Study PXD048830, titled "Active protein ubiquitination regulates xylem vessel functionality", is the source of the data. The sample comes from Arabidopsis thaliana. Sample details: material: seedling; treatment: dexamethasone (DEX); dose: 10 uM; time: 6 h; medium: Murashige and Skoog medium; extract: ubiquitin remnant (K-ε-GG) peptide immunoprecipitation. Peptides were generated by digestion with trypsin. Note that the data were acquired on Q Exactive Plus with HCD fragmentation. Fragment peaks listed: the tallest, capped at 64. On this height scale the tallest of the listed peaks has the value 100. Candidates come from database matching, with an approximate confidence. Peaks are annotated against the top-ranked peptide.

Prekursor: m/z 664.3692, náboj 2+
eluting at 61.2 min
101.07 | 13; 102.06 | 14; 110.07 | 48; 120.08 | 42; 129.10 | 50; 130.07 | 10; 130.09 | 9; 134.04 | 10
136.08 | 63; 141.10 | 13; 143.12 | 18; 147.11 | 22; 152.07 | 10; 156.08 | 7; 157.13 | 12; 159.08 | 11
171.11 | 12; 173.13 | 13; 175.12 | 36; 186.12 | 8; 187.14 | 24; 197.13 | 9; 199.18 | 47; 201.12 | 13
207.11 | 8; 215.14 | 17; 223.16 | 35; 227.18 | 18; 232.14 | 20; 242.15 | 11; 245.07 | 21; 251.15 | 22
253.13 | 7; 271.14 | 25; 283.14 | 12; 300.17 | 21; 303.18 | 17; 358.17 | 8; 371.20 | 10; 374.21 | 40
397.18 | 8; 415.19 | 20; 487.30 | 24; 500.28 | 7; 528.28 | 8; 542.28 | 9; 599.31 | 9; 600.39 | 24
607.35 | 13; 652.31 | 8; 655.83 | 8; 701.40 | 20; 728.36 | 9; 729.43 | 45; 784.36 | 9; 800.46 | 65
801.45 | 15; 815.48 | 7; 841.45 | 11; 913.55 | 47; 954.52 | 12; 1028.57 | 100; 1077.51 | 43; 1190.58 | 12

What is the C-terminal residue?
The residue is arginine (R).

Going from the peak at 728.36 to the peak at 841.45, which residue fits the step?
They sit 113.09 apart, and that matches leucine or isoleucine (L/I) (residue mass 113.08).

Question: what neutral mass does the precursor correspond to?
The neutral mass is 1326.724 Da, from (m/z − 1.00728) × 2.

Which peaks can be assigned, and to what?
| m/z | ion |
|---|---|
| 175.12 | y1 |
| 232.14 | y2 |
| 303.18 | y3 |
| 374.21 | y4 |
| 487.30 | y5 |
| 600.39 | y6 |
| 729.43 | y7 |
| 800.46 | y8 |
| 913.55 | y9 |
| 1028.57 | y10 |
| 300.17 | b2 |
| 415.19 | b3 |
| 528.28 | b4 |
| 599.31 | b5 |
| 728.36 | b6 |
| 841.45 | b7 |
| 954.52 | b8 |
| 283.14 | b2-NH3 |
| 397.18 | b3-H2O |
| 500.28 | a4 |
| 102.06 | immonium E |

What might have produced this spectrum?
GK[+114.0429]DLAELIAAGR (confidence 0.99)

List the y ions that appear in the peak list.
y1, y2, y3, y4, y5, y6, y7, y8, y9 and y10.

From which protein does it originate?
Large ribosomal subunit protein P2z (RPP2A, P51407), residues 48 to 59; the same sequence is also encoded elsewhere (other genes: 5).